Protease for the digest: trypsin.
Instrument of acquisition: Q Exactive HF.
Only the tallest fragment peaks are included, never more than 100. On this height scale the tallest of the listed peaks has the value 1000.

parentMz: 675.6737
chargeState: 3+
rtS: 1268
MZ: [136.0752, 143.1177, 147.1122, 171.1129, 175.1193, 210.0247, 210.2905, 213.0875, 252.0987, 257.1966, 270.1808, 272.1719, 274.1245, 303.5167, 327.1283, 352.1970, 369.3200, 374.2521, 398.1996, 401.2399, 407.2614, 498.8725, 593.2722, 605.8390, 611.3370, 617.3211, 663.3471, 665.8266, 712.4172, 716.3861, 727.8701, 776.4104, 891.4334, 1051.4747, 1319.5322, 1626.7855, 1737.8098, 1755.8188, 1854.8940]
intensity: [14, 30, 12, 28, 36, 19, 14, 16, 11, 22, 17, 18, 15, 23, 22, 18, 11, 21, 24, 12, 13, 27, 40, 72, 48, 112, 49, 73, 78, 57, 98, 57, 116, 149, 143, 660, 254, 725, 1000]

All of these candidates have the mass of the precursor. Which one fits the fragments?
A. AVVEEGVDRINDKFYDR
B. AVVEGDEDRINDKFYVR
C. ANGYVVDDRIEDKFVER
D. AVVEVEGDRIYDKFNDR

It's B: AVVEGDEDRINDKFYVR. The b and y ion matches total 6 for A, 10 for B, 1 for C and 6 for D.

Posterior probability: 0.99
Labelled peaks:
136.0752  immonium Y
143.1177  a2
171.1129  b2
175.1193  y1
270.1808  b3
605.8390  y9(2+)
663.3471  y10(2+)
712.4172  y5
727.8701  y11(2+)
1626.7855  y13
1737.8098  y14-H2O
1755.8188  y14
1854.8940  y15